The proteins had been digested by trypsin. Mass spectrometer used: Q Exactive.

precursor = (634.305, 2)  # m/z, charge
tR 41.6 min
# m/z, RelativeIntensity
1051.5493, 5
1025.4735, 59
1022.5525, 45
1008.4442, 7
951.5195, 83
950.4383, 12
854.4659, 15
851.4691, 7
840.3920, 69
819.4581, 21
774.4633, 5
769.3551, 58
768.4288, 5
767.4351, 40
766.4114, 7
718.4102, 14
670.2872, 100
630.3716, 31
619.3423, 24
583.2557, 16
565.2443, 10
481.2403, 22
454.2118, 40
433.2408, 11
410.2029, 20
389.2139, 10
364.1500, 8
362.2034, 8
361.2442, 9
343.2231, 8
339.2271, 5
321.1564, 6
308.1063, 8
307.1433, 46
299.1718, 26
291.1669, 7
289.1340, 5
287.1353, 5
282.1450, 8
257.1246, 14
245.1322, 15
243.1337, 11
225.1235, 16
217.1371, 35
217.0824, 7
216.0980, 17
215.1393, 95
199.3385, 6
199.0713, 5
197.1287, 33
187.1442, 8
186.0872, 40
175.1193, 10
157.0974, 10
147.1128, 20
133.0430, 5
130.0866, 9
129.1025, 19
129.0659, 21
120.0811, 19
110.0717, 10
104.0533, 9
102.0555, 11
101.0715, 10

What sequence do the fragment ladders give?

Given a precursor m/z of 634.305 and a charge of 2+, the neutral mass equals 1266.595 Da.

y series, read from the C-terminus, beginning at water plus a proton (19.018):
y1 147.1128: +128.0950 = K
y2 307.1433: +160.0305 = C(+57.02)
y3 454.2118: +147.0685 = F
y4 583.2557: +129.0439 = E
y5 670.2872: +87.0315 = S
y6 769.3551: +99.0679 = V
y7 840.3920: +71.0369 = A
y9 1025.4735: +185.0815 = a gap that may be A + N, or G + Q (this step gives no order)
Taking the last y ion from MH+ leaves 242.13 = a gap that may be E + L/I, or K + N (this step gives no order)

What the steps support is [242.13 Da][185.0815 Da]AVSEFC(+57.02)K; they leave the rest open.

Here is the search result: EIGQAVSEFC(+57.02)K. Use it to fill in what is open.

242.13 = EI (calculated 242.127)
185.0815 = GQ (calculated 185.080)
Whole peptide: calculated 1266.591 Da, measured 1266.595.

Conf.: very strong, 99%
Peak assignments: 101.07 (Q immonium), 102.06 (a1), 120.08 (F immonium), 129.10 (y1-H2O), 130.09 (y1-NH3), 133.04 (C(cam) immonium), 147.11 (y1), 186.09 (internal GQ), 199.07 (internal SE-H2O), 215.14 (a2), 217.08 (internal SE), 225.12 (b2-H2O), 243.13 (b2), 257.12 (internal GQA), 282.15 (b3-H2O), 289.13 (y2-H2O), 299.17 (internal IGQ), 307.14 (y2), 308.11 (internal FC(+57.02)), 364.15 (internal SEF), 410.20 (b4-H2O), 454.21 (y3), 481.24 (b5-H2O), 565.24 (y4-H2O), 583.26 (y4), 670.29 (y5), 769.36 (y6), 840.39 (y7), 950.44 (y8-H2O), 1008.44 (y9-NH3), 1025.47 (y9)
Probably mixed in: MIAPSHGIVWR/2 at m/z 633.84, with 175.12 (y1), 245.13 (b2), 630.37 (y5), 767.44 (y6), 854.47 (y7), 951.52 (y8), 1022.55 (y9)